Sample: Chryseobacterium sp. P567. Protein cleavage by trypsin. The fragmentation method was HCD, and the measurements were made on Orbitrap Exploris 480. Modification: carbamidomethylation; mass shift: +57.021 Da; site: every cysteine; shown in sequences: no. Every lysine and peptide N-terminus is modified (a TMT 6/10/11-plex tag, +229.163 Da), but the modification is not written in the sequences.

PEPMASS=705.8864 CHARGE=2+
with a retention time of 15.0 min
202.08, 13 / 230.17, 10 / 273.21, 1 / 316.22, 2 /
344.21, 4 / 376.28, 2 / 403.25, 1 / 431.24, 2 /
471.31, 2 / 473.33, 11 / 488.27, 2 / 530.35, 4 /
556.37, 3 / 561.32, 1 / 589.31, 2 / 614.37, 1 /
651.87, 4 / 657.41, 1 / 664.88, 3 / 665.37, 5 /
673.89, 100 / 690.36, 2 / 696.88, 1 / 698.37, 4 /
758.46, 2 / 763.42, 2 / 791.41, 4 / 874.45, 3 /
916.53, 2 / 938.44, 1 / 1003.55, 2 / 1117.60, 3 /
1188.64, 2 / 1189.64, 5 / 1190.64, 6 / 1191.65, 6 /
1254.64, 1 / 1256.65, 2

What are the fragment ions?
230.17 [intact tag]; 316.22 [a1]; 344.21 [b1]; 376.28 [y1]; 403.25 [a2]; 431.24 [b2]; 473.33 [y2]; 488.27 [b3]; 556.37 [y3-64]; 561.32 [a4]; 589.31 [b4]; 657.41 [y4-64]; 673.89 [prec-64^2]; 690.36 [b5]; 696.88 [prec-18^2]; 758.46 [y5-64]; 763.42 [a6]; 791.41 [b6]; 874.45 [b7-64]; 916.53 [y7-64]; 938.44 [b7]; 1003.55 [y8-64]

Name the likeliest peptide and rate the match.
NSGTTTM[Oxidation]PK (99%)

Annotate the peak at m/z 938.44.
mz=938.44; ion=b7; description=the first 7 residues (NSGTTTM), charge 1+

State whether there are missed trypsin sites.
Missed cleavages: none.

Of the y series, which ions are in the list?
y1 and y2.